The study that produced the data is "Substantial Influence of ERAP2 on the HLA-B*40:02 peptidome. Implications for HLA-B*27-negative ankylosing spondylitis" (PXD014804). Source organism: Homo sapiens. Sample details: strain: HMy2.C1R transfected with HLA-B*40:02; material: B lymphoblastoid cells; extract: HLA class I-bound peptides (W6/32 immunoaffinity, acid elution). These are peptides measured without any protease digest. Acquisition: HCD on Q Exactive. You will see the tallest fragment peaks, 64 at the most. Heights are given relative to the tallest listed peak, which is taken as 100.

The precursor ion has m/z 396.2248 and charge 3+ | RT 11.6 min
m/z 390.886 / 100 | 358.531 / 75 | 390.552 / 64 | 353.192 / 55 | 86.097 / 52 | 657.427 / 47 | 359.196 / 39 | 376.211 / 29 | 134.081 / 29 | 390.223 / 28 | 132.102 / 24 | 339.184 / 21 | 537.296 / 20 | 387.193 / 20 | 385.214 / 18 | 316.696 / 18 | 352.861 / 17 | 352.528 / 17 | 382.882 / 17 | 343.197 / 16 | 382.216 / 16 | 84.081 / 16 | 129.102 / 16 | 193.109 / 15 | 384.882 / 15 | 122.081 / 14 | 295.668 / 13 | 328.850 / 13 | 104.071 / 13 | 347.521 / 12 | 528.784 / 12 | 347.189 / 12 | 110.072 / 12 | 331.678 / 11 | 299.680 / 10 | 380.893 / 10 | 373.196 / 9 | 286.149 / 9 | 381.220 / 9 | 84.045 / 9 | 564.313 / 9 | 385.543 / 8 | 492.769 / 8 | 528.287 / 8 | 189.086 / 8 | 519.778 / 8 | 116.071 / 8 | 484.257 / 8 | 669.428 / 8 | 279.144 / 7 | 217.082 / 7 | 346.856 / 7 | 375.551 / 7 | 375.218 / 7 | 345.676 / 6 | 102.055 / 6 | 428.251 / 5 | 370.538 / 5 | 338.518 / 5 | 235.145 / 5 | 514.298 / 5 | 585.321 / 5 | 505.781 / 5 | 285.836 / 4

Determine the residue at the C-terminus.
Residue: leucine or isoleucine (L/I).

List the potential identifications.
RERREKEAL (prob. 90%)

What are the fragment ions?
{"p-NH3+++": 390.552, "imm(L/I)": 86.097, "p-H2O+++": 390.223, "y_1": 132.102, "imm(K-NH3)": 84.081, "b_4++": 299.680, "b_2": 286.149, "imm(E-H2O)": 84.045, "b_7++": 492.769, "b_8++": 528.287, "b_8-NH3++": 519.778, "b_7-NH3++": 484.257, "imm(E)": 102.055, "b_6++": 428.251}

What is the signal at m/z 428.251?
Peak m/z 428.251 -> b_6++: the first 6 residues (RERREK), charge 2+.

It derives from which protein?
Coiled-coil domain-containing protein 88B (CCDC88B, A6NC98), residues 862 to 870.

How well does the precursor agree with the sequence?
Calculated m/z 396.2265 implies an error of -4.4 ppm.